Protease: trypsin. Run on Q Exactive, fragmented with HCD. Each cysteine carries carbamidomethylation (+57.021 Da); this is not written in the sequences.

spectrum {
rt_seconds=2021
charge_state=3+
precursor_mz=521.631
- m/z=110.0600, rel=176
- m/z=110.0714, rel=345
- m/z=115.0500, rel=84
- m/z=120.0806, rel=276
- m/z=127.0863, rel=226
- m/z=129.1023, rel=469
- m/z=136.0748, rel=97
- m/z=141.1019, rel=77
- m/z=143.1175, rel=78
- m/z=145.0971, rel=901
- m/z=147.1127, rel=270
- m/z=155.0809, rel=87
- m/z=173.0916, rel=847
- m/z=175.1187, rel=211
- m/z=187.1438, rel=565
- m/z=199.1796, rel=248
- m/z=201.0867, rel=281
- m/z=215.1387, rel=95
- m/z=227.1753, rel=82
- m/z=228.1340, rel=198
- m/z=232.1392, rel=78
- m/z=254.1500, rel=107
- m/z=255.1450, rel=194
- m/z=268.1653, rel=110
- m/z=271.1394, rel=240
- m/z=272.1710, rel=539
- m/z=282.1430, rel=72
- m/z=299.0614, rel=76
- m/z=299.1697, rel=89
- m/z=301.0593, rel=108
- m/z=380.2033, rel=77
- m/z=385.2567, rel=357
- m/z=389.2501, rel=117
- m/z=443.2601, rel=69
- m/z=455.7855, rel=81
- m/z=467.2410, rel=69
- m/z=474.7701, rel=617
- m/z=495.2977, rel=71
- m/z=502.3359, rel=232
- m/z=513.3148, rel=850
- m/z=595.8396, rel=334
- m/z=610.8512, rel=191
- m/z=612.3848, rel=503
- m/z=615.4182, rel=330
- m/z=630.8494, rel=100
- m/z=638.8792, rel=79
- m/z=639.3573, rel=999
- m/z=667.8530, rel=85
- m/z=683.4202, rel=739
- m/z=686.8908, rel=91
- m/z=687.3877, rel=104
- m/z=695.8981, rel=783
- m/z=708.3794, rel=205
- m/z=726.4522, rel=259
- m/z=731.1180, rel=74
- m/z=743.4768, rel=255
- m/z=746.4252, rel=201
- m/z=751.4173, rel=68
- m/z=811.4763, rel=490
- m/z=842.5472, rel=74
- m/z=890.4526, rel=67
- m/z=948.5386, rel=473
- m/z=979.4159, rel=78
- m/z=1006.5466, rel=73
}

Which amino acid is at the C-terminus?
Arginine, R.

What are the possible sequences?
ATLSK[GG]HQAVQLPR
Confidence: 0.99

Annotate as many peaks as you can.
ion	m/z
imm(H)	110.0714
a2	145.0971
b2-H2O	155.0809
b2	173.0916
y1	175.1187
int(TL-CO)	187.1438
int(TL)	215.1387
int(VQ)	228.1340
y2-NH3	255.1450
b3-H2O	268.1653
y2	272.1710
b5-H2O^2	299.1697
int(K[GG]H)	380.2033
y3	385.2567
int(LSK[GG])	443.2601
y8^2	474.7701
y4	513.3148
y9^2	595.8396
y5	612.3848
y10-NH3^2	630.8494
y10^2	639.3573
y6	683.4202
y11-H2O^2	686.8908
y11-NH3^2	687.3877
y11^2	695.8981
y12^2	746.4252
y7	811.4763
y8	948.5386

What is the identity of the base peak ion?
mz=639.3573; ion=y10^2; description=the last 10 residues (SKHQAVQLPR), charge 2+

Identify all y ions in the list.
y1, y2, y3, y4, y5, y6, y7, y8, y9, y10, y11 and y12.

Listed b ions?
b2.